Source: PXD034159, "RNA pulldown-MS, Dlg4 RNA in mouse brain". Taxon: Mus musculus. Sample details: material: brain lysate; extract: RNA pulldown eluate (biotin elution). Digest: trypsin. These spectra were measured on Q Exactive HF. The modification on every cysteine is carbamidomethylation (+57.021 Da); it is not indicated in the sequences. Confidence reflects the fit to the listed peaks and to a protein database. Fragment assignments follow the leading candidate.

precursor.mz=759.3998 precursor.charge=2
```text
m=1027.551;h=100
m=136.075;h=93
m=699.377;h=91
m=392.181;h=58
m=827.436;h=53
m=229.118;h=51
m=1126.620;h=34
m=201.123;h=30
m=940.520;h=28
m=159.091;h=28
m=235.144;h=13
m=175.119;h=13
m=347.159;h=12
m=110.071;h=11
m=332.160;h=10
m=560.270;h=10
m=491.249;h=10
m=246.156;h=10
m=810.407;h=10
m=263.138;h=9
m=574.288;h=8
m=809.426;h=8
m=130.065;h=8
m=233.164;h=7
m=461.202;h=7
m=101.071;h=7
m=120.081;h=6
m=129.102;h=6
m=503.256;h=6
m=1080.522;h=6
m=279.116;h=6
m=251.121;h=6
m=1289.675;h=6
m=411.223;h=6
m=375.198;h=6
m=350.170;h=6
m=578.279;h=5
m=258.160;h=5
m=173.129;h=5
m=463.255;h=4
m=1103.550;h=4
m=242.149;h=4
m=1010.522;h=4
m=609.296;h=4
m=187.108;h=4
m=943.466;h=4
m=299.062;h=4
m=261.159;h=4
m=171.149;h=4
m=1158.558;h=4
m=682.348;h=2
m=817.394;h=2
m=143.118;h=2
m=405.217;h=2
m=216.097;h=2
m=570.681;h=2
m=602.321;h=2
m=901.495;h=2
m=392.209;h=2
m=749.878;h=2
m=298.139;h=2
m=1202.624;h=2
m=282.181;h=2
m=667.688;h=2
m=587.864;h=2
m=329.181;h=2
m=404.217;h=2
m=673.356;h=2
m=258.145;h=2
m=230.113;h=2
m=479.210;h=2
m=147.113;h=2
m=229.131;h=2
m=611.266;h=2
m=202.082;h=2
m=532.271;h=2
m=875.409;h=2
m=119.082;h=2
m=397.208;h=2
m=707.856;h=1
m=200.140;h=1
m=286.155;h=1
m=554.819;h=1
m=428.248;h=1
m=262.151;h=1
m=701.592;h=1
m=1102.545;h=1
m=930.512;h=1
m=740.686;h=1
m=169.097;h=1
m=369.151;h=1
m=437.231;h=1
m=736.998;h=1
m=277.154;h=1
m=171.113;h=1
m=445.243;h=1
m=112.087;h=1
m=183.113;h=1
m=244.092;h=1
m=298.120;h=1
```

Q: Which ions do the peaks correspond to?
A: 175.119 [y1]; 246.156 [y2]; 375.198 [y3]; 503.256 [y4]; 602.321 [y5]; 699.377 [y6]; 827.436 [y7]; 940.520 [y8]; 1027.551 [y9]; 1126.620 [y10]; 1289.675 [y11]; 229.118 [b2]; 392.181 [b3]; 491.249 [b4]; 578.279 [b5]; 229.131 [y2-NH3]; 682.348 [y6-NH3]; 809.426 [y7-H2O]; 810.407 [y7-NH3]; 405.217 [y7-H2O^2]; 1010.522 [y9-NH3]; 560.270 [b5-H2O]; 673.356 [b6-H2O]; 201.123 [a2]; 463.255 [a4]; 169.097 [int VS-H2O]; 187.108 [int VS]; 235.144 [int YV-CO]; 242.149 [int IQ]; 263.138 [int YV]; 277.154 [int LY]; 329.181 [int SIQ]; 332.160 [int YVS-H2O]; 350.170 [int YVS]; 428.248 [int VSIQ]; 101.071 [Imm-Q]; 112.087 [Imm-R-NH3]; 136.075 [Imm-Y]

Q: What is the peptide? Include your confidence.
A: DLYVSIQPVQEAR
Estimated probability: 0.99

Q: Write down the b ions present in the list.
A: b2, b3, b4 and b5.

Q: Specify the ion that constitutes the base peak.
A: At m/z 1027.551: y9, corresponding to the last 9 residues (SIQPVQEAR), charge 1+.

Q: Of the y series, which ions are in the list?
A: y1, y2, y3, y4, y5, y6, y7, y8, y9, y10 and y11.